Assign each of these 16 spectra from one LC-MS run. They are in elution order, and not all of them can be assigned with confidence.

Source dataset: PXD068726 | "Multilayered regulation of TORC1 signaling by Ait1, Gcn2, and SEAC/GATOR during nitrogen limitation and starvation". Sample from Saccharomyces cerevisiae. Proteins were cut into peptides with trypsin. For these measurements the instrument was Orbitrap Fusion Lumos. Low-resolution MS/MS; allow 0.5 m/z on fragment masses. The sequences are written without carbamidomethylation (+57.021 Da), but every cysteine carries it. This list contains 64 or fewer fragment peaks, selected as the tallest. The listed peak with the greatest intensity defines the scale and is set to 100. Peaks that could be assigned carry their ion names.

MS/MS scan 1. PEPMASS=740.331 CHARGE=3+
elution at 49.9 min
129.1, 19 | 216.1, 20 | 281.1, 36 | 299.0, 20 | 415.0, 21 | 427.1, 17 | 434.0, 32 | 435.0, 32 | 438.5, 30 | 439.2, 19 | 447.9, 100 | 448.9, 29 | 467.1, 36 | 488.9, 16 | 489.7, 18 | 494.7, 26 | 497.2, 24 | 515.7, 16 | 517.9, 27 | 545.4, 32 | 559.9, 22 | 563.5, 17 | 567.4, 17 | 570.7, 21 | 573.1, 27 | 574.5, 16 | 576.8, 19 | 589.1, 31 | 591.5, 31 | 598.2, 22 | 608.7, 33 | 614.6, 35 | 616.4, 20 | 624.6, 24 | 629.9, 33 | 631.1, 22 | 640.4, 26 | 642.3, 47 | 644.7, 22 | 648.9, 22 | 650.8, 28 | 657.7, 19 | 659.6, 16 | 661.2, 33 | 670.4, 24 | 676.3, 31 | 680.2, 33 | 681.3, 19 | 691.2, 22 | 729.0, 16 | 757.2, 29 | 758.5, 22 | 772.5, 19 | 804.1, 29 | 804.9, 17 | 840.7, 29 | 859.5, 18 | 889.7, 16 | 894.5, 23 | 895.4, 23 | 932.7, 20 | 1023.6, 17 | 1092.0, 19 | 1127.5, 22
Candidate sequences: no reliable match

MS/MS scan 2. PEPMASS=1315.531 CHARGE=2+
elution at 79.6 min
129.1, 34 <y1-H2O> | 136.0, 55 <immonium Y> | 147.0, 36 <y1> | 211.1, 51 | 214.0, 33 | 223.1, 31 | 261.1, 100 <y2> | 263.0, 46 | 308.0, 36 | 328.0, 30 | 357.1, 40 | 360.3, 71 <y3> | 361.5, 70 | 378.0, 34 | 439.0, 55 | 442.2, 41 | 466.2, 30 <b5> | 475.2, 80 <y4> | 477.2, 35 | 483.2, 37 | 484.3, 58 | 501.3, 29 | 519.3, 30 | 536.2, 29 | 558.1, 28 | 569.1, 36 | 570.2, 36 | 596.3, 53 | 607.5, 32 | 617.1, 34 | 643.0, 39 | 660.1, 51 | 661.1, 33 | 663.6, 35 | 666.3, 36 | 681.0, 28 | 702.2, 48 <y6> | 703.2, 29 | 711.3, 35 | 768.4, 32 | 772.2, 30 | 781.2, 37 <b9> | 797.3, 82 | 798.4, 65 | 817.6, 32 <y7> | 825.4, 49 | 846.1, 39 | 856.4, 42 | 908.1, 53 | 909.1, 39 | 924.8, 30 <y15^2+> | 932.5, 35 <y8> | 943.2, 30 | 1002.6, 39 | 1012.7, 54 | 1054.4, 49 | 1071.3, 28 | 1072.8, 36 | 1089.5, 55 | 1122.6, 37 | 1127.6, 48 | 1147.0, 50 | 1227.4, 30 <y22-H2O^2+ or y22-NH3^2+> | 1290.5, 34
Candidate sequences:
#1 ASYGSGGNSQNQEYSS[+79.9663]DDNIDVNK isolated at M+1, uncertain, 40%
#2 ASYGSGGNSQNQEYS[+79.9663]SDDNIDVNK isolated at M+1, outside chance, 35%
#3 ASYGSGGNSQNQEY[+79.9663]SSDDNIDVNK isolated at M+1, outside chance, 5%
#4 something else, outside chance, 20%

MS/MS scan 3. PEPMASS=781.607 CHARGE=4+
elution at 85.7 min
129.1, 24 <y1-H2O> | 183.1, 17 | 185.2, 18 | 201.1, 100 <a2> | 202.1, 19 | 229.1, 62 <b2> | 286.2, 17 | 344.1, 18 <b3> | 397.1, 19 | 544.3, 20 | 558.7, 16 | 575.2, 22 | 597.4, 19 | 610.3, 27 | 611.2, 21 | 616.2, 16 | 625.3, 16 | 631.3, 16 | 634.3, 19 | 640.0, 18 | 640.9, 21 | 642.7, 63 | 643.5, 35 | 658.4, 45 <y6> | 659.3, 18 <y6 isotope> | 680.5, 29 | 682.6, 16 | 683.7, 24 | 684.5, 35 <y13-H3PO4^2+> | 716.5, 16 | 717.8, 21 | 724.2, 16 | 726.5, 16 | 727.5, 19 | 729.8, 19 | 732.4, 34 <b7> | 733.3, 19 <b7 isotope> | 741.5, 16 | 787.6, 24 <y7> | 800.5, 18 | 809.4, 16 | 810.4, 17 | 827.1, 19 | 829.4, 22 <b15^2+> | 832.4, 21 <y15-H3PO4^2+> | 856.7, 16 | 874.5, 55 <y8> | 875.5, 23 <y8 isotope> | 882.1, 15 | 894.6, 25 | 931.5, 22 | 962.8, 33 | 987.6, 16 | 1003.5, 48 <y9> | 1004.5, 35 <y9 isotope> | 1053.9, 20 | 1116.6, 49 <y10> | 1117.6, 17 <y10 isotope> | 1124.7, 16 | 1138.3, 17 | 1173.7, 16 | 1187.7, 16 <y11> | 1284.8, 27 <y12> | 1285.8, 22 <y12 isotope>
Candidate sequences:
#1 VEDSTEAATEKLSS[+79.9663]ET[+79.9663]PALESEGPQTKK isolated at M+1, uncertain, 55%
#2 VEDSTEAATEKLS[+79.9663]SET[+79.9663]PALESEGPQTKK isolated at M+1, outside chance, 20%
#3 VEDSTEAAT[+79.9663]EKLSSET[+79.9663]PALESEGPQTKK isolated at M+1, outside chance, 5%
#4 VEDS[+79.9663]TEAATEKLSSET[+79.9663]PALESEGPQTKK isolated at M+1, outside chance, 5%

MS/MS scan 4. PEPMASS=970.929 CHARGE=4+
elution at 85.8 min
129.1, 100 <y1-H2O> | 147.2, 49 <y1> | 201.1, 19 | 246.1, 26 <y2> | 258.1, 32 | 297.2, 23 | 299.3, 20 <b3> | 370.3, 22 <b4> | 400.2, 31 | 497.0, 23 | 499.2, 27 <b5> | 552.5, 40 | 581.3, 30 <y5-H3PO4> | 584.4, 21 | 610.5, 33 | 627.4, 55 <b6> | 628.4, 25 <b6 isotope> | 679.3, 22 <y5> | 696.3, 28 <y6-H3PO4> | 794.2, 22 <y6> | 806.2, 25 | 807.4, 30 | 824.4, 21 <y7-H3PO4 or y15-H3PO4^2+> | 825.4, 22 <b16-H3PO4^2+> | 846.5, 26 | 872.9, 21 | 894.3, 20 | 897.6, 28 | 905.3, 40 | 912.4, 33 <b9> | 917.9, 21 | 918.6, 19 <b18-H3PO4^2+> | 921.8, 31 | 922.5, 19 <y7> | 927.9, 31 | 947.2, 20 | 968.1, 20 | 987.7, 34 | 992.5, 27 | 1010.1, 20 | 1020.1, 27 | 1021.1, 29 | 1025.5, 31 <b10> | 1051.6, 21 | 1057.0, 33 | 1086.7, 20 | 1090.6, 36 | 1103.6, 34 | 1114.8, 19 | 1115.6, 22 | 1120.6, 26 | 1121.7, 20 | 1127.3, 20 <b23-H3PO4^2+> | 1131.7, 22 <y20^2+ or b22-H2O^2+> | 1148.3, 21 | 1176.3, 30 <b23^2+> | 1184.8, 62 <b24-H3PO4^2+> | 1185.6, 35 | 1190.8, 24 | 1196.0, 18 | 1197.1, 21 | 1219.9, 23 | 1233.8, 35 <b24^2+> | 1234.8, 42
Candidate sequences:
#1 KVAAEQPSTLNAES[+79.9663]IKGEDSGSADVQS[+79.9663]VQDHES[+79.9663]VK, outside chance, 25%
#2 KVAAEQPSTLNAES[+79.9663]IKGEDSGS[+79.9663]ADVQSVQDHES[+79.9663]VK, outside chance, 15%
#3 KVAAEQPSTLNAES[+79.9663]IKGEDS[+79.9663]GSADVQSVQDHES[+79.9663]VK, outside chance, 15%
#4 KVAAEQPSTLNAESIKGEDSGS[+79.9663]ADVQS[+79.9663]VQDHES[+79.9663]VK, outside chance, 10%
#5 something else, outside chance, 35%

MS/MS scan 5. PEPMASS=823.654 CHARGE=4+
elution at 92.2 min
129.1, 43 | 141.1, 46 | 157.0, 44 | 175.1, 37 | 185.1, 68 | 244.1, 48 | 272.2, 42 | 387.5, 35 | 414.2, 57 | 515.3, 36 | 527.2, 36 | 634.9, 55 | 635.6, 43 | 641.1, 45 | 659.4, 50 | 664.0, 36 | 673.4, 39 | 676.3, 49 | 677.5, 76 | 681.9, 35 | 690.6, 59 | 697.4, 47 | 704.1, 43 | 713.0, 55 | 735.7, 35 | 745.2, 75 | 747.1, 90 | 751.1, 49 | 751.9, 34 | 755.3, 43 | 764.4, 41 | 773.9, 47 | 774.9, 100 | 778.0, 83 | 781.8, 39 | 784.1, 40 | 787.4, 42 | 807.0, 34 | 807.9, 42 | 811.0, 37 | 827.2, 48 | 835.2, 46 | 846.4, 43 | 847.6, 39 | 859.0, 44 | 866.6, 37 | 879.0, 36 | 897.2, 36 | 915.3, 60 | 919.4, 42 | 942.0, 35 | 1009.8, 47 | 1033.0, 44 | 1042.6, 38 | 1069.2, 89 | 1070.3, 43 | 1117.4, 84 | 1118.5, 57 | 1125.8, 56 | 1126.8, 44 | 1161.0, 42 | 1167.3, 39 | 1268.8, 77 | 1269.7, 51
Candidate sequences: no peptide assigned

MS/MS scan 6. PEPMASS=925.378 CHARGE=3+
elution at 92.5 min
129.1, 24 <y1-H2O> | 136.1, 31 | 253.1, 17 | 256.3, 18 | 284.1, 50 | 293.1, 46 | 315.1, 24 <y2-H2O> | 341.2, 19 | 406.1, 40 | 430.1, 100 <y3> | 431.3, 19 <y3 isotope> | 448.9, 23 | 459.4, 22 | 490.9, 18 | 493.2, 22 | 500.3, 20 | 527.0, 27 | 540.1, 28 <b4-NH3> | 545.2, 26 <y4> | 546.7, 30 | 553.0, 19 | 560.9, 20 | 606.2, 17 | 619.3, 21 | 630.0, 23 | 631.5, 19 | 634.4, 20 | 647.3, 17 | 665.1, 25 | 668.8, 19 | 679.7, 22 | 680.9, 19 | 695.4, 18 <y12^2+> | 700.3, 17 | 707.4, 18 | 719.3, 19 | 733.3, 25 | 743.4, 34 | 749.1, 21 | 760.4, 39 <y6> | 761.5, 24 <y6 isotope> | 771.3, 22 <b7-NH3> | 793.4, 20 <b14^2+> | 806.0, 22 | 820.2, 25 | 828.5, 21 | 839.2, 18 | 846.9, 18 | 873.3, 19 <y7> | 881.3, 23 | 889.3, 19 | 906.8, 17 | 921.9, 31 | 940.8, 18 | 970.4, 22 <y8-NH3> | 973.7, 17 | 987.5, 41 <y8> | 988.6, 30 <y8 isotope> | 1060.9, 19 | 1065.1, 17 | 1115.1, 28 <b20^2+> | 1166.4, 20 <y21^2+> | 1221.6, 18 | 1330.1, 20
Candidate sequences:
#1 KFS[+79.9663]NSSGSNNNS[+79.9663]NSNSNINTDPWK isolated at M+1, outside chance, 10%
#2 KFS[+79.9663]NSSGS[+79.9663]NNNSNSNSNINTDPWK isolated at M+1, outside chance, 10%
#3 KFS[+79.9663]NSSGSNNNSNS[+79.9663]NSNINTDPWK isolated at M+1, outside chance, 5%
#4 KFSNS[+79.9663]SGS[+79.9663]NNNSNSNSNINTDPWK isolated at M+1, outside chance, 5%
#5 something else, favoured, 70%

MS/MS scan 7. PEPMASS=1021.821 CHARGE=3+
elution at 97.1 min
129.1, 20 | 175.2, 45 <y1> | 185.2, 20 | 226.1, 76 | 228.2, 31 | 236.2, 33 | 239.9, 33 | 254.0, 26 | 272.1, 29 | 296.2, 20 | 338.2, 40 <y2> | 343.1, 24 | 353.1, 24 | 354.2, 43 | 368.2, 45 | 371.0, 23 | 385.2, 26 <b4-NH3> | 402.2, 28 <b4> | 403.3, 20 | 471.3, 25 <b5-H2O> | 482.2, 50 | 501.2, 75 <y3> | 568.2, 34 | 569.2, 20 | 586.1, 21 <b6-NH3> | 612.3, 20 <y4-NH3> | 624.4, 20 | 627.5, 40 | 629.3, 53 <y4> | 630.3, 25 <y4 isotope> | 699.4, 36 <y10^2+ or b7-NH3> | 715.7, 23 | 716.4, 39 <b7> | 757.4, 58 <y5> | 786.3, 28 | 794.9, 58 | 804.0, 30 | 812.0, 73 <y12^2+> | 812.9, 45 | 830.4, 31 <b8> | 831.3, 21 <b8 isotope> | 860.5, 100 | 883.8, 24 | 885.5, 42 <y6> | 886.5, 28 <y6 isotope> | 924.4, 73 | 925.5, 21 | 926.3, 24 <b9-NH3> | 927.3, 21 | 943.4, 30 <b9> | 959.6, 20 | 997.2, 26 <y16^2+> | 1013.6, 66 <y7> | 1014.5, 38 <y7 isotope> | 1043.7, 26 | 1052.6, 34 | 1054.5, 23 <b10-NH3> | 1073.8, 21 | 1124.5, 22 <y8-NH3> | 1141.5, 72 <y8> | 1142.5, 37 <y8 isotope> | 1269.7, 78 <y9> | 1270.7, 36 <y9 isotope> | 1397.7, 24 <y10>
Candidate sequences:
#1 N[+0.9840]GNDSNINIQPSSVPQQQQQQQQYYR, probable, 90%
#2 NGN[+0.9840]DSNINIQPSSVPQQQQQQQQYYR, outside chance, 5%

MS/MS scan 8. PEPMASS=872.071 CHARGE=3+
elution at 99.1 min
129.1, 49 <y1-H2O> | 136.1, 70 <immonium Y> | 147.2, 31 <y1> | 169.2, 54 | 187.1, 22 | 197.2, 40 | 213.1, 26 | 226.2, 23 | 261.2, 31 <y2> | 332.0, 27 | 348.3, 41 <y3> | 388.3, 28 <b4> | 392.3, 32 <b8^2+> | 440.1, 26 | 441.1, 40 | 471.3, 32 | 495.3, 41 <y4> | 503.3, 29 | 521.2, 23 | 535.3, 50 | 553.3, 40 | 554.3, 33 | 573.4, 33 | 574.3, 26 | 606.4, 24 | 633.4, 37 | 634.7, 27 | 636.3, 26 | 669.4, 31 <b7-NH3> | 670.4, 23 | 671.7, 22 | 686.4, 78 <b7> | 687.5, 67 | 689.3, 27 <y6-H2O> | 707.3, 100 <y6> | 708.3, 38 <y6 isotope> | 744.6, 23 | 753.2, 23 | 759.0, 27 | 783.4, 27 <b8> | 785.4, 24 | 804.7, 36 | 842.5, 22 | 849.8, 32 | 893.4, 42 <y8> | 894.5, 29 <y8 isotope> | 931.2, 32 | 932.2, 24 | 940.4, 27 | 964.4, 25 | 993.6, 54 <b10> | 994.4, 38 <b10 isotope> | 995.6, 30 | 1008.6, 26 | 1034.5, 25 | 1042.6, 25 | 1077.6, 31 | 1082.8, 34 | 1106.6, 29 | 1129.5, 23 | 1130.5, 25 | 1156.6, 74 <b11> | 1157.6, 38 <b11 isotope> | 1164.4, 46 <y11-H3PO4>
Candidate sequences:
#1 KSTAPSNPPIYPVS[+79.9663]SN[+0.9840]GEPDFSNK, probable, 90%

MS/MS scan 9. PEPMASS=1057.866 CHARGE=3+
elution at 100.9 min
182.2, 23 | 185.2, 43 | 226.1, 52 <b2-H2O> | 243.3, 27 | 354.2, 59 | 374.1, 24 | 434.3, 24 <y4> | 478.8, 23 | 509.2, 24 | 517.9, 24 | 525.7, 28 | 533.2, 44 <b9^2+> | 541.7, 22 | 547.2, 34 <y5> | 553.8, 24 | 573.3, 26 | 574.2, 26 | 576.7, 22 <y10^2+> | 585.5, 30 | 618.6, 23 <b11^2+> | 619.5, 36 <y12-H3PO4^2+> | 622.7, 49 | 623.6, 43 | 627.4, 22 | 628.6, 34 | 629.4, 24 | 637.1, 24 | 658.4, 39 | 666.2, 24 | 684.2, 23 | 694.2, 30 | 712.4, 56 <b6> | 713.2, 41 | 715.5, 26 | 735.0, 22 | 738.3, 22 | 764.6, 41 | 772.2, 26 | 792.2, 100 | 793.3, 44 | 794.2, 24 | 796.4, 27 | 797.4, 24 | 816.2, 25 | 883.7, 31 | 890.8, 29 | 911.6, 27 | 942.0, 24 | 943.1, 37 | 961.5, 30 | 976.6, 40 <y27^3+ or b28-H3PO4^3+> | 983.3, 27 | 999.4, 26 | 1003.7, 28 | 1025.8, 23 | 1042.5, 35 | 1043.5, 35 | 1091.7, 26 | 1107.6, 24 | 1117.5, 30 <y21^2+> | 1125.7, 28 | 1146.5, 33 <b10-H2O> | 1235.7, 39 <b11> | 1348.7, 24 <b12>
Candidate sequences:
#1 RSSFAYPQQVAITTTPSSPNSS[+79.9663]HVLLSSK isolated at M+1, outside chance, 25%
#2 RSSFAYPQQVAITTTPSS[+79.9663]PNSSHVLLSSK isolated at M+1, outside chance, 15%
#3 RSSFAYPQQVAITTTPSSPNS[+79.9663]SHVLLSSK isolated at M+1, outside chance, 10%
#4 RSSFAYPQQVAITTT[+79.9663]PSSPNSSHVLLSSK isolated at M+1, outside chance, 5%
#5 something else, uncertain, 45%

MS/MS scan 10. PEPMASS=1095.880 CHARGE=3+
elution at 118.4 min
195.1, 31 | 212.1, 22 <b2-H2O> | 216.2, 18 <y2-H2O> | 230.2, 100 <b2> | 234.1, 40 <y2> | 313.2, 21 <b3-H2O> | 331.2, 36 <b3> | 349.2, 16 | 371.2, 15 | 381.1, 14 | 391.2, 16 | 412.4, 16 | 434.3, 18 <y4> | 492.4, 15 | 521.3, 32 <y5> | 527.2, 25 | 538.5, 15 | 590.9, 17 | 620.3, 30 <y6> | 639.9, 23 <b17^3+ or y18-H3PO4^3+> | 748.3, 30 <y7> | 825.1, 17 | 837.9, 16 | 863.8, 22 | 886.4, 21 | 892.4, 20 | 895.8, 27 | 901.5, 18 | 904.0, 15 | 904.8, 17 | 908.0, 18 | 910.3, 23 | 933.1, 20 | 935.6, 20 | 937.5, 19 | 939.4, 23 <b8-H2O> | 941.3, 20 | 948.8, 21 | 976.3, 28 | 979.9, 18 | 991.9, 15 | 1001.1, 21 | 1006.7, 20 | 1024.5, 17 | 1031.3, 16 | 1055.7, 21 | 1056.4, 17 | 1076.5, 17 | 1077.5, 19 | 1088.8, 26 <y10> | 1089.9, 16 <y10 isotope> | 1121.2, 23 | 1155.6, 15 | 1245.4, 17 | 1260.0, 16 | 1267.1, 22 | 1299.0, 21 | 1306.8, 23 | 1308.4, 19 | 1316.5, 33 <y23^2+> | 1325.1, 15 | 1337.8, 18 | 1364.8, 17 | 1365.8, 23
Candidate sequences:
#1 TQTQPPS[+79.9663]HLLSTSRSNTS[+79.9663]LLNLQVSSLSK isolated at M+1, outside chance, 10%
#2 TQTQPPS[+79.9663]HLLS[+79.9663]TSRSNTSLLNLQVSSLSK isolated at M+1, outside chance, 5%
#3 TQTQPPS[+79.9663]HLLSTSRS[+79.9663]NTSLLNLQVSSLSK isolated at M+1, outside chance, 5%
#4 TQTQPPS[+79.9663]HLLSTS[+79.9663]RSNTSLLNLQVSSLSK isolated at M+1, outside chance, 5%
#5 something else, favoured, 75%

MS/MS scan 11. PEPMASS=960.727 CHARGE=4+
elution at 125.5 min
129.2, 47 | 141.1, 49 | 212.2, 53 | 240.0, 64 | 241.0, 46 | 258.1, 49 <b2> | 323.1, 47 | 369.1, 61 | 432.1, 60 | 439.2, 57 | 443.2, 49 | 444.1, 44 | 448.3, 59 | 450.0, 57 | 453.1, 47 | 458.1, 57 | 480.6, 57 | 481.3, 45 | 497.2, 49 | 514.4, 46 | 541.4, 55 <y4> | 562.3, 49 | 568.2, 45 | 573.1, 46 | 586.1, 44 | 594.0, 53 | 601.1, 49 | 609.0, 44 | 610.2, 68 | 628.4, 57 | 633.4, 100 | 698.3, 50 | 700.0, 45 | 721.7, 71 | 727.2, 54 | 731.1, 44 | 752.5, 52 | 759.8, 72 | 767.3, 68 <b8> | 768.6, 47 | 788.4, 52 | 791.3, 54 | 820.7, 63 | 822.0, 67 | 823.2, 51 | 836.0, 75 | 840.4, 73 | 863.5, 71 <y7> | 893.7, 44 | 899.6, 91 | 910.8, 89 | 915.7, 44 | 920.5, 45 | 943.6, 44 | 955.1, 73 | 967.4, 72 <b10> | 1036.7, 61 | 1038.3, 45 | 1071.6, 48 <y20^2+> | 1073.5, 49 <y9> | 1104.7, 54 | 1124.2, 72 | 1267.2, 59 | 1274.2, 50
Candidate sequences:
#1 QEQAPAAAEAPAAT[+79.9663]PAAAPASAAVLPTNFLPPPQHNDR isolated at M+1, uncertain, 55%
#2 something else, uncertain, 45%

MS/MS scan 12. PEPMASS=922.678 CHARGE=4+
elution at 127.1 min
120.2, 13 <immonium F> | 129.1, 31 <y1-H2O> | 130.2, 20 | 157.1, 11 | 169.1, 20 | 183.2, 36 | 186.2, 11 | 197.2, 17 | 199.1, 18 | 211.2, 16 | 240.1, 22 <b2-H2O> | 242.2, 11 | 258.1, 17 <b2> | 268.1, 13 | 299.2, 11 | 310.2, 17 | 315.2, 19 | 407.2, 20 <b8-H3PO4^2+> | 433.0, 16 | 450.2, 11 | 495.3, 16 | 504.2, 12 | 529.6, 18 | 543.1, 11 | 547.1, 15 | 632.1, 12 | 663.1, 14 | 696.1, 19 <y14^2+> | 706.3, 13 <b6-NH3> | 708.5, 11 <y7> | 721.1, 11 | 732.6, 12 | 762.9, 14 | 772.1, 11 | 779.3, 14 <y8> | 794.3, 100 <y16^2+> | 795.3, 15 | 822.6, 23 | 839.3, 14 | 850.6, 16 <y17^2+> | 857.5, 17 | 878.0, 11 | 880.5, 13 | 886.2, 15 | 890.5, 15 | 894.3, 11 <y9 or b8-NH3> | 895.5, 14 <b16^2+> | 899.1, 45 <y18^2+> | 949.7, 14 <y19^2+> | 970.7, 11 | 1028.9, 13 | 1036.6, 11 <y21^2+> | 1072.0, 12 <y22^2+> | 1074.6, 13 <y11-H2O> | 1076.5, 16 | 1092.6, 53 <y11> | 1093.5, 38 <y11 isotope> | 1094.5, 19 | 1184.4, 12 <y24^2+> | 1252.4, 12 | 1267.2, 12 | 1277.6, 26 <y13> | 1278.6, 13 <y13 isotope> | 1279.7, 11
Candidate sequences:
#1 EKSNS[+79.9663]PTSFFDGS[+79.9663]ASSTPIPVLGKPTDATGNTTSK isolated at M+1, outside chance, 25%
#2 EKSNS[+79.9663]PTSFFDGSASST[+79.9663]PIPVLGKPTDATGNTTSK isolated at M+1, outside chance, 10%
#3 EKS[+79.9663]NS[+79.9663]PTSFFDGSASSTPIPVLGKPTDATGNTTSK isolated at M+1, outside chance, 10%
#4 EKSNS[+79.9663]PTSFFDGSASS[+79.9663]TPIPVLGKPTDATGNTTSK isolated at M+1, outside chance, 10%
#5 something else, uncertain, 45%

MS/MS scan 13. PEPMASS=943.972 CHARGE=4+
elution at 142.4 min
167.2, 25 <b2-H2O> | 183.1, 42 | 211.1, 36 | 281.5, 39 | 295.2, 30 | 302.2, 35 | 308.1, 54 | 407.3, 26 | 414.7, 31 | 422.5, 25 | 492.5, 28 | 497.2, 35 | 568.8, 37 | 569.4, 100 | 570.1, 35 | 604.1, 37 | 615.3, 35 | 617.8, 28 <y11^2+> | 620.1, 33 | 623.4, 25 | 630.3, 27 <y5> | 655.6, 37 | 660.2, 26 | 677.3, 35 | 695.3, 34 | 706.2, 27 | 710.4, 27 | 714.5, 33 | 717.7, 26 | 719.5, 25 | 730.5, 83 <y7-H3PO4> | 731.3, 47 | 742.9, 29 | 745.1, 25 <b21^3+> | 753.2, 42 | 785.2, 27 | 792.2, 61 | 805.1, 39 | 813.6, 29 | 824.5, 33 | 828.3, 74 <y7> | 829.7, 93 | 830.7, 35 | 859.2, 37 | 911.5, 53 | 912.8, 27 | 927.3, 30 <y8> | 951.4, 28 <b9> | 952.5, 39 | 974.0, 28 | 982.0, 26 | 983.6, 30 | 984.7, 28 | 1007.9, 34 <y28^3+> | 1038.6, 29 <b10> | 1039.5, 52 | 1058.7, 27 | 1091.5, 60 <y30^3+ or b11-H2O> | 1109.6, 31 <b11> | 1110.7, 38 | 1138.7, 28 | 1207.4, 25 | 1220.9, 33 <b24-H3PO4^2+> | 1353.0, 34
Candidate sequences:
#1 SPNDSLHSISAPPLIPS[+79.9663]PKVDFSAPPLVPTNSTT[+79.9663]K isolated at M+1, outside chance, 20%
#2 SPNDSLHSISAPPLIPS[+79.9663]PKVDFSAPPLVPTNST[+79.9663]TK isolated at M+1, outside chance, 15%
#3 SPNDSLHSISAPPLIPS[+79.9663]PKVDFSAPPLVPTNS[+79.9663]TTK isolated at M+1, outside chance, 10%
#4 S[+79.9663]PNDSLHSISAPPLIPSPKVDFSAPPLVPTNSTT[+79.9663]K isolated at M+1, outside chance, 10%
#5 something else, uncertain, 45%

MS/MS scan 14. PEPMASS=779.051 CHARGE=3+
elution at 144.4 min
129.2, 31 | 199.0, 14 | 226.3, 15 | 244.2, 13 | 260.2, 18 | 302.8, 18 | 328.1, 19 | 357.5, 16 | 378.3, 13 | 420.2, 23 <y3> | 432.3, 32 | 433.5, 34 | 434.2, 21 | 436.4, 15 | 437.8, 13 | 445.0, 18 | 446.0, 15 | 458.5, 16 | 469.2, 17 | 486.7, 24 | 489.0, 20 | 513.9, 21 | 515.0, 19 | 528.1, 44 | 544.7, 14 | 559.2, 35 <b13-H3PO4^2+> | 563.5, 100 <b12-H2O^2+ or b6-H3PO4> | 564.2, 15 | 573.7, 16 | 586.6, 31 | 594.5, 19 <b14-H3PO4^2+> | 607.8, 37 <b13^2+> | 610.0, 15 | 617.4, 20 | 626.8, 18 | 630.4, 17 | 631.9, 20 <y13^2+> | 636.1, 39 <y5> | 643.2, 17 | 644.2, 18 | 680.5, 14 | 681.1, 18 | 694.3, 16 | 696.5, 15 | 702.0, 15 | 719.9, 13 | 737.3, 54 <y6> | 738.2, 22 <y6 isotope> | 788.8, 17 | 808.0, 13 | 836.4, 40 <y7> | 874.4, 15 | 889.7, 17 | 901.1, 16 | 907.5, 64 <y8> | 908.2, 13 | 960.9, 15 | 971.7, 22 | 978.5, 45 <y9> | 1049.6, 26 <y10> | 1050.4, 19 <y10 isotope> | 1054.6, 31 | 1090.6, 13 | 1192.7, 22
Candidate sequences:
#1 LPPVSS[+79.9663]PAAATAAAAAAVTSEMNR isolated at M+1, uncertain, 55%
#2 LPPVS[+79.9663]SPAAATAAAAAAVTSEMNR isolated at M+1, outside chance, 30%
#3 something else, outside chance, 15%

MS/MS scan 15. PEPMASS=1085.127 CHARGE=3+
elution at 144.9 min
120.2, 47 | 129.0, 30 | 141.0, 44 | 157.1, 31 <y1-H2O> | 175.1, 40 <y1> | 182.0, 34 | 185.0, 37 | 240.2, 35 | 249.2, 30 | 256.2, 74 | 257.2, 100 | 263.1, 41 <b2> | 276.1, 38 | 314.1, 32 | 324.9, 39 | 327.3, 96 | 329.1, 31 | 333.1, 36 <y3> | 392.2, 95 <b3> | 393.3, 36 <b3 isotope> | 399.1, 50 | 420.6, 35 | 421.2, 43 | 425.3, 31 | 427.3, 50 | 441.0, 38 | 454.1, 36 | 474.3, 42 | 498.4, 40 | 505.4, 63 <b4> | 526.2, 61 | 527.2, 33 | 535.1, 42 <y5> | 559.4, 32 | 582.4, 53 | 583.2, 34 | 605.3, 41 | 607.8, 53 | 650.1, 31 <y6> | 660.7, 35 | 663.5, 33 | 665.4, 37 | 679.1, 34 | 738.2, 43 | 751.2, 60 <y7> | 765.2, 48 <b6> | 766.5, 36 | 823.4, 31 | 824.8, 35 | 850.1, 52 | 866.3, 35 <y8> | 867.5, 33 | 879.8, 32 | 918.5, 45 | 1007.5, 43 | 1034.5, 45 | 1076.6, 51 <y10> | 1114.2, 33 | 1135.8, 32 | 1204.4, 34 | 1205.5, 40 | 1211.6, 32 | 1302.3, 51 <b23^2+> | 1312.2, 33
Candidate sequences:
#1 DM[+15.9949]ELYPS[+79.9663]ELVLNGQDSSDSPLDTDSDASR isolated at M+1, outside chance, 35%
#2 DM[+15.9949]ELYPSELVLNGQDSSDS[+79.9663]PLDTDSDASR isolated at M+1, outside chance, 25%
#3 DM[+15.9949]ELYPSELVLNGQDS[+79.9663]SDSPLDTDSDASR isolated at M+1, outside chance, 10%
#4 DM[+15.9949]ELYPSELVLNGQDSS[+79.9663]DSPLDTDSDASR isolated at M+1, outside chance, 10%
#5 something else, outside chance, 20%

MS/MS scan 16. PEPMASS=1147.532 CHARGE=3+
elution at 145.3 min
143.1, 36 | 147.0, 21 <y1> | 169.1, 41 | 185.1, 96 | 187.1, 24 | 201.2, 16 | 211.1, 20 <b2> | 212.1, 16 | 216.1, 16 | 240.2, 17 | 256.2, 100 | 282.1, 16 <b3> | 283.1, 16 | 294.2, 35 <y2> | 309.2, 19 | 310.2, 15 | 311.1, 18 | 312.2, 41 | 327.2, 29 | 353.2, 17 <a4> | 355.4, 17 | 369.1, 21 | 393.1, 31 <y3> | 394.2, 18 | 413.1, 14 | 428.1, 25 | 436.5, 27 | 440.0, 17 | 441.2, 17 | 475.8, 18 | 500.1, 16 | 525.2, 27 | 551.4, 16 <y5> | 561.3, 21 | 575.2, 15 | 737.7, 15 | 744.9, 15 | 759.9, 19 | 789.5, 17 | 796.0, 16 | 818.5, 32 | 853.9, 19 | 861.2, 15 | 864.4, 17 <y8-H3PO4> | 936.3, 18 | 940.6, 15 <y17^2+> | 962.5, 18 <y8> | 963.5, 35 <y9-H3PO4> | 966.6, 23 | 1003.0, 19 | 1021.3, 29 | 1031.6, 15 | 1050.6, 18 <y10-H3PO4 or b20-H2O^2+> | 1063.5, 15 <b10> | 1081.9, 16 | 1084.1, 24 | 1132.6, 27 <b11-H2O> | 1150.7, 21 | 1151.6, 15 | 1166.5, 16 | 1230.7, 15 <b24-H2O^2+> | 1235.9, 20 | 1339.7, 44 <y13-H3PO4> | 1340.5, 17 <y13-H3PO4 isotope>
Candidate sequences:
#1 IPAVEYFGGESPVDVQSQVDSSSVS[+79.9663]EDSAVFK isolated at M+1, favoured, 80%
#2 IPAVEYFGGESPVDVQSQVDSSSVSEDS[+79.9663]AVFK isolated at M+1, outside chance, 5%